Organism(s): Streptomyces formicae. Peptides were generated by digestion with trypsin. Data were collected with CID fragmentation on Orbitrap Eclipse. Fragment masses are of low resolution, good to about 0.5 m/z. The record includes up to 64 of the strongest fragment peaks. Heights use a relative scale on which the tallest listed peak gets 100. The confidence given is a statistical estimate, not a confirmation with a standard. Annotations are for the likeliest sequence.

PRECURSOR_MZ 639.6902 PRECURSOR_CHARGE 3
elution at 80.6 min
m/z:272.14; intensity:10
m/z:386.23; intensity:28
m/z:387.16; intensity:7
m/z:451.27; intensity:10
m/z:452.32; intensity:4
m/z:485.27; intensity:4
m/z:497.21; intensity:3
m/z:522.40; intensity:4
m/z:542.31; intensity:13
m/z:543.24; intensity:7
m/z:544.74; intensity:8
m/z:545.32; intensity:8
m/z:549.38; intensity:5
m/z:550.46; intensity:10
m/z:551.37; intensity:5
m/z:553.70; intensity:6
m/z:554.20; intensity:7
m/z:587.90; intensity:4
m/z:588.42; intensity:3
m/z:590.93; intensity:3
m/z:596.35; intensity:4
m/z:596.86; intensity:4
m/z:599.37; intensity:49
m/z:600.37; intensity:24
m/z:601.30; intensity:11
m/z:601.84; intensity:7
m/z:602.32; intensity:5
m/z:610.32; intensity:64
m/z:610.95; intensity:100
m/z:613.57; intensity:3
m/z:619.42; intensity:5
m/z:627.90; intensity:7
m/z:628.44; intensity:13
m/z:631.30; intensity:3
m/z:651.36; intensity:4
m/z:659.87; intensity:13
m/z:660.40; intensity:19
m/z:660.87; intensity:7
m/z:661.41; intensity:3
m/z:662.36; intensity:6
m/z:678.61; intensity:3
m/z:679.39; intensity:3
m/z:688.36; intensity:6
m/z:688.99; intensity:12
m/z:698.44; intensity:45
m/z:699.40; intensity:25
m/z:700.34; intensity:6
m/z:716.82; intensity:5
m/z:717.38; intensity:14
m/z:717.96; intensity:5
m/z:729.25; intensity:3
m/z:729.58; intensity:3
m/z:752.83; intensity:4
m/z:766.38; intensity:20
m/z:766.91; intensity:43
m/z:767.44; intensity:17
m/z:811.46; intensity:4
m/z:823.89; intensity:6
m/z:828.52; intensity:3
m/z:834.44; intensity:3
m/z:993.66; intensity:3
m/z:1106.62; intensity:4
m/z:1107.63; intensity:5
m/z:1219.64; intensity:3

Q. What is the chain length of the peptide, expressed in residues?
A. It has 16 residues.

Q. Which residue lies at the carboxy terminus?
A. Arginine, i.e. R.

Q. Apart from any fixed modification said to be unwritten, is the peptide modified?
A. Yes. Modification(s): a TMTpro tag on the N-terminus.

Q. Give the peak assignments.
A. 272.14 -> y2 | 386.23 -> y3 | 485.27 -> y4 | 542.31 -> y5 | 599.37 -> y6 | 698.44 -> y7 | 811.46 -> y8 | 628.44 -> y13 2+ | 549.38 -> b2 | 662.36 -> b3 | 834.44 -> b5 | 1106.62 -> b8 | 1219.64 -> b9 | 610.32 -> b9 2+ | 659.87 -> b10 2+ | 688.36 -> b11 2+ | 717.38 -> b12 2+ | 766.91 -> b13 2+ | 679.39 -> b11-H2O 2+ | 387.16 -> y3 isotope | 600.37 -> y6 isotope | 699.40 -> y7 isotope

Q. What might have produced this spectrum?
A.
#1 (tmtpro)-LMLGDGTNIVGGVNPR: confident

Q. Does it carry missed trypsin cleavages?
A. No missed cleavages.

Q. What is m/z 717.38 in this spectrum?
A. For m/z 717.38, the assignment is b12 2+: the first 12 residues (LMLGDGTNIVGG), charge 2+.

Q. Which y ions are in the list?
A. y2, y3, y4, y5, y6, y7, y8 and y13.